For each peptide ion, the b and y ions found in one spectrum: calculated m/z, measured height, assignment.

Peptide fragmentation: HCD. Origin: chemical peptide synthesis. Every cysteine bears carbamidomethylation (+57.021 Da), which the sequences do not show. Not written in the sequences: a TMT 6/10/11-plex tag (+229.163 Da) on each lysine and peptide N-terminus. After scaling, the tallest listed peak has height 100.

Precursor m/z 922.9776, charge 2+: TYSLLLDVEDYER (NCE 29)
[175.119,33] y1
[331.218,33] b1
[467.225,83] y3
[494.281,17] b2
[581.313,17] b3
[582.252,17] y4
[694.397,33] b4
[807.481,33] b5
[810.363,100] y6
[920.565,33] b6
[925.390,17] y7
[1035.592,83] b7
[1038.474,33] y8
[1151.558,17] y9
[1351.674,17] y11
[1378.730,50] b10
[1514.737,17] y12

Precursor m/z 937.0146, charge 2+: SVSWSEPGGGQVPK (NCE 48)
[317.202,100] b1
[376.276,28] y1
[416.271,45] b2
[473.328,69] y2
[503.303,54] b3
[572.397,4] y3
[689.382,11] b4
[776.414,11] b5
[905.457,6] b6

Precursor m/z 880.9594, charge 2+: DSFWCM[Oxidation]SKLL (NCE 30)
[345.197,100] b1
[432.229,38] b2
[579.298,57] b3
[602.444,19] y3
[689.476,23] y4
[758.870,62] b8(2+)
[765.377,43] b4
[815.412,91] b9(2+)
[836.511,6] y5
[925.408,23] b5
[996.542,19] y6
[1072.443,6] b6
[1182.621,13] y7
[1416.722,13] y9

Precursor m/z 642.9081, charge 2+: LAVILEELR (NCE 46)
[175.119,79] y1
[288.203,73] y2
[343.254,46] b1
[414.291,75] b2
[417.246,21] y3
[513.360,100] b3
[546.288,5] y4
[626.444,70] b4
[659.372,9] y5
[739.528,22] b5
[772.456,9] y6
[868.570,13] b6
[871.525,6] y7
[942.562,14] y8
[997.613,3] b7

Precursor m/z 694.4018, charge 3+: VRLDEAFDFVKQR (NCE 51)
[175.119,100] y1
[243.174,24] b2(2+)
[303.178,18] y2
[329.239,49] b1
[357.229,69] b4(2+)
[421.750,21] b5(2+)
[453.790,15] y5(2+)
[457.269,11] b6(2+)
[485.340,25] b2
[530.803,6] b7(2+)
[588.317,55] b8(2+)
[598.424,7] b3
[660.435,6] y3
[713.451,51] b4
[842.493,17] b5
[906.572,6] y5
[913.530,5] b6
[1060.599,4] b7
[1168.668,3] y7
[1175.626,41] b8

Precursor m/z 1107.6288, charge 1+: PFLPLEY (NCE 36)
[182.081,4] y1
[311.124,10] y2
[424.208,6] y3
[474.291,100] b2
[521.261,50] y4
[587.375,99] b3
[684.428,5] b4
[797.512,11] b5
[926.555,9] b6

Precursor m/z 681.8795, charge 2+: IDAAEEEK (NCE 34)
[343.254,40] b1
[376.276,40] y1
[458.281,100] b2
[505.318,27] y2
[529.318,26] b3
[600.355,20] b4
[634.361,28] y3
[729.398,27] b5
[763.404,18] y4
[834.441,23] y5
[858.441,21] b6
[905.478,56] y6
[987.483,18] b7
[1020.505,39] y7

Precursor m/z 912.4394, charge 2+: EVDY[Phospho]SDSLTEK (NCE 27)
[359.213,65] b1
[376.276,72] y1
[458.281,49] b2
[505.318,25] y2
[573.308,100] b3
[606.366,36] y3
[719.450,9] y4
[806.482,98] y5
[816.338,16] b4
[921.509,7] y6
[1008.541,13] y7
[1018.397,83] b6
[1105.429,8] b7
[1218.513,6] b8
[1251.571,54] y8
[1319.561,8] b9
[1366.598,23] y9
[1448.603,20] b10
[1465.666,22] y10

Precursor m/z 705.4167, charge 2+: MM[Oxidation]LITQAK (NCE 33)
[361.211,30] b1
[376.276,73] y1
[447.313,46] y2
[508.246,18] b2
[575.371,36] y3
[621.330,23] b3
[676.419,100] y4
[734.414,21] b4
[789.503,47] y5
[835.462,8] b5
[902.587,24] y6
[963.520,4] b6

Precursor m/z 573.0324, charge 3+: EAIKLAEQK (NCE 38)
[359.213,33] b1
[376.276,100] y1
[430.250,22] b2
[450.800,33] b4(2+)
[504.334,22] y2
[507.342,33] b5(2+)
[542.860,33] b6(2+)
[587.882,11] y6(2+)
[607.381,22] b7(2+)
[633.377,22] y3
[644.424,22] y7(2+)
[671.411,11] b8(2+)
[679.942,33] y8(2+)
[704.414,33] y4
[817.498,22] y5